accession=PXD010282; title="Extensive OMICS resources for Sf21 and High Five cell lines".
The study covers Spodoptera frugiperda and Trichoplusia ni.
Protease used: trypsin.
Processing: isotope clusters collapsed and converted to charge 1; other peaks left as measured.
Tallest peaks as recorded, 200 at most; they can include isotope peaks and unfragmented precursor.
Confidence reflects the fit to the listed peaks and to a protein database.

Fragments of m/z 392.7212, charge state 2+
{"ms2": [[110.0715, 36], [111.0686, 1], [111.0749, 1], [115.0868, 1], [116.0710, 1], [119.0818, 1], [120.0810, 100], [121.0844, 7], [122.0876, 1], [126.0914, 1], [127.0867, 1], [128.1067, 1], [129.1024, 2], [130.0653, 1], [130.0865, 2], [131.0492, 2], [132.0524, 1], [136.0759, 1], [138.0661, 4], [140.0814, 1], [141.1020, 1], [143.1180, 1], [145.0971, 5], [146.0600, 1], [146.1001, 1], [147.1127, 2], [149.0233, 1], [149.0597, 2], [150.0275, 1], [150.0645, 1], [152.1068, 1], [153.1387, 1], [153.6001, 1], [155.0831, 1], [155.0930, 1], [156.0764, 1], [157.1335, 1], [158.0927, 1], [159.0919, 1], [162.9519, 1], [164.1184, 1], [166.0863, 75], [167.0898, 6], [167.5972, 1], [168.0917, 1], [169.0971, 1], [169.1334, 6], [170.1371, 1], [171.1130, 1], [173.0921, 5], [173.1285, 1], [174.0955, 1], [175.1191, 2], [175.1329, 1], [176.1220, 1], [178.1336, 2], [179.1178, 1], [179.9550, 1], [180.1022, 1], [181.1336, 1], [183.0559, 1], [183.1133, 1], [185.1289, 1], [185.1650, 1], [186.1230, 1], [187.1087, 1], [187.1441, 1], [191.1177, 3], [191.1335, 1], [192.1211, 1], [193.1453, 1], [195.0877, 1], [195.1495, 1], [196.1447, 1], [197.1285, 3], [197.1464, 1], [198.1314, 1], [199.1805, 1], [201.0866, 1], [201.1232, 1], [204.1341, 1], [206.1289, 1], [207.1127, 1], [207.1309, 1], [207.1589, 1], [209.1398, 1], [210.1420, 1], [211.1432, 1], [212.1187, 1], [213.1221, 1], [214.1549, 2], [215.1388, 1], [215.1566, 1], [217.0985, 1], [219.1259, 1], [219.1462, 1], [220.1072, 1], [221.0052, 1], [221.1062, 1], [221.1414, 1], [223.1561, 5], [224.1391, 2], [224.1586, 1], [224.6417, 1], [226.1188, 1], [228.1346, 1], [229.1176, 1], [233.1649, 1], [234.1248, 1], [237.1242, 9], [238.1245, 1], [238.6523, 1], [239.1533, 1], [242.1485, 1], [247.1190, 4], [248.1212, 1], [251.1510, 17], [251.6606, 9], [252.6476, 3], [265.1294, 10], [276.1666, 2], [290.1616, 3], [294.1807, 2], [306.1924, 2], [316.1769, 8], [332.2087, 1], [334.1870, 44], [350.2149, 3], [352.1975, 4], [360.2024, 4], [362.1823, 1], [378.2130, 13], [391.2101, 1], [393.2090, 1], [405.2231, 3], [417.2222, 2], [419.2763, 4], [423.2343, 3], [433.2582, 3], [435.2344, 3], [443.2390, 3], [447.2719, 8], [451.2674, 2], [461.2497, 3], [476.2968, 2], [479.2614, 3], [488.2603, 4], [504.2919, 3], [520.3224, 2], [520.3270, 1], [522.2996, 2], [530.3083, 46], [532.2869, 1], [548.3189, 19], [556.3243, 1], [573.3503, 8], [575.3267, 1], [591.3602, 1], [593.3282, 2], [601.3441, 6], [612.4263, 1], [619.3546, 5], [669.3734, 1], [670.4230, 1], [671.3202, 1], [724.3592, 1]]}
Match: ISPHLAF (confidence 60%) or something unlisted (confidence 40%)
Identified fragments:
166.0863 y(1)
237.1242 y(2)
201.1232 b(2)
435.2344 b(4)
548.3189 b(5)
619.3546 b(6)
183.1133 b(2)-H2O
417.2222 b(4)-H2O
530.3083 b(5)-H2O
601.3441 b(6)-H2O
173.1285 a(2)
520.3224 a(5)
591.3602 a(6)
157.1335 int(LA-CO)
185.1289 int(LA)
223.1561 int(HL-CO)
251.1510 int(HL)
110.0715 H immonium
120.0810 F immonium
111.0749 H immonium 13C
121.0844 F immonium 13C
122.0876 F immonium 13C2
167.0898 y(1) 13C
168.0917 y(1) 13C2
224.1586 int(HL-CO) 13C